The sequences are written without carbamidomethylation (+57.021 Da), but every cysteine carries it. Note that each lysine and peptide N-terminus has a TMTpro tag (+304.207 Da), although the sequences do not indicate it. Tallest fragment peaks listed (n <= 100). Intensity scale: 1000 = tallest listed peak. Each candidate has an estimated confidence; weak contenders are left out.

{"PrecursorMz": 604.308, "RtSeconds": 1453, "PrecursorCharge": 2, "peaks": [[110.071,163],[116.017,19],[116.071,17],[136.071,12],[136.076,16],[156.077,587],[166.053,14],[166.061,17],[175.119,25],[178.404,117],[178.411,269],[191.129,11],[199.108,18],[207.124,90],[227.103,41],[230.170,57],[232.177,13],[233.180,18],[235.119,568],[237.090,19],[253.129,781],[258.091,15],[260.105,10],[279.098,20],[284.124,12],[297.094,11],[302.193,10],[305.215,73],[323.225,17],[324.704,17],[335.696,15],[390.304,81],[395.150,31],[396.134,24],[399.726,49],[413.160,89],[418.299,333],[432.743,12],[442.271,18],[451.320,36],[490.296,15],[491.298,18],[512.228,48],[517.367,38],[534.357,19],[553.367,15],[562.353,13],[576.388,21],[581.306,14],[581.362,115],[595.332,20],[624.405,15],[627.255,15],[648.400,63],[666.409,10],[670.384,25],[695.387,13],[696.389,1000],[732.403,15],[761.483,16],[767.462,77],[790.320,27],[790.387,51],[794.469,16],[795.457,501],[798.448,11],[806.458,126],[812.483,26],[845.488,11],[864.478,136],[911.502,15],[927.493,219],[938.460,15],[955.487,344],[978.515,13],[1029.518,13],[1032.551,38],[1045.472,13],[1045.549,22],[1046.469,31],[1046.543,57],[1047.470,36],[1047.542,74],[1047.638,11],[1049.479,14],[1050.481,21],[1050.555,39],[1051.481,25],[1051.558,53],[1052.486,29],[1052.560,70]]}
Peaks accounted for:
696.389,b3
253.129,y2
156.077,y1
235.119,y2-H2O
795.457,b4
955.487,b5
418.299,b1
927.493,a5
110.071,Imm-H
581.362,b2
413.160,y3
390.304,a1
767.462,a4
305.215,whole tag
512.228,y4
395.150,y3-H2O
790.320,y6
279.098,internal YD
136.076,Imm-Y
258.091,internal CP
553.367,a2
627.255,y5
260.105,internal VC
Possible sequences:
1. LYDVCPH | 0.99
PTMs: only the fixed ones
Molecular formula: C48[13C]7H83N11[15N]2O15S
Calculated monoisotopic mass: 1206.6028 Da
From protein: (E3-independent) E2 ubiquitin-conjugating enzyme (UBE2O, Q9C0C9)
Organism: Homo sapiens

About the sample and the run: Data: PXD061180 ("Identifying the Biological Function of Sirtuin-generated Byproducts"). The sample was taken from Homo sapiens. Proteins were proteolysed with trypsin. Data were collected with HCD fragmentation on Orbitrap Fusion Lumos.